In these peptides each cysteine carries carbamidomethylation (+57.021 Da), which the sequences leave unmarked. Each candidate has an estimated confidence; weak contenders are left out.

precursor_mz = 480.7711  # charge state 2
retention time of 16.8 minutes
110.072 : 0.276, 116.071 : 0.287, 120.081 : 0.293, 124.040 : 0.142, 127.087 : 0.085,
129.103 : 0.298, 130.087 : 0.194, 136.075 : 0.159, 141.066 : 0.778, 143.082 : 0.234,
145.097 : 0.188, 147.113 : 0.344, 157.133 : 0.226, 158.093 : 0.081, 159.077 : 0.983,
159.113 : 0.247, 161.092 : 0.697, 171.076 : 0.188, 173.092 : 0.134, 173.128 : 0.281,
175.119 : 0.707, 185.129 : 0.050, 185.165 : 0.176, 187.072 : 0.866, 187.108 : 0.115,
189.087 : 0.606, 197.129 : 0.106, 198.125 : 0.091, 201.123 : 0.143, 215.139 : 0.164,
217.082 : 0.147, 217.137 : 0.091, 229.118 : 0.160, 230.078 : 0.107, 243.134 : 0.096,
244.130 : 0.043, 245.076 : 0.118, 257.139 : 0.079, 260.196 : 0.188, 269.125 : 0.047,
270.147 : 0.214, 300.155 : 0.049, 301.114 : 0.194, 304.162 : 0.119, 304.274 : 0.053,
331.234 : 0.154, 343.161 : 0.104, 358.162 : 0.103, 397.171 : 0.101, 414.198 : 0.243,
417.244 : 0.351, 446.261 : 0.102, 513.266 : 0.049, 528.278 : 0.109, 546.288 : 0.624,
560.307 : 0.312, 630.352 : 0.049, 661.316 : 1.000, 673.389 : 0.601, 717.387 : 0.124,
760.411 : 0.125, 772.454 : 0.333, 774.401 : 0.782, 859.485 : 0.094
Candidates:
1. TSVLNDALK	99%
Modified residues: none | Calculated monoisotopic mass: 959.5288 Da | Mass error: -1.2 ppm | Intensity explained: 30% | Bond coverage: 8 of 8 | Residues whose order the peaks leave open: none
Fragment assignments: y1 at 147.113, y2 at 260.196, y3 at 331.234, y4 at 446.261, y5 at 560.307, y6 at 673.389, y7 at 772.454, y8 at 859.485, b2 at 189.087, y1-H2O at 129.103, y1-NH3 at 130.087, b2-H2O at 171.076, b3-H2O at 270.147, a2 at 161.092, internal-DAL at 300.155, internal-NDA at 301.114, internal-LND at 343.161, internal-LNDA at 414.198

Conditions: For digestion, trypsin was used. What were the spectra measured on? Q Exactive.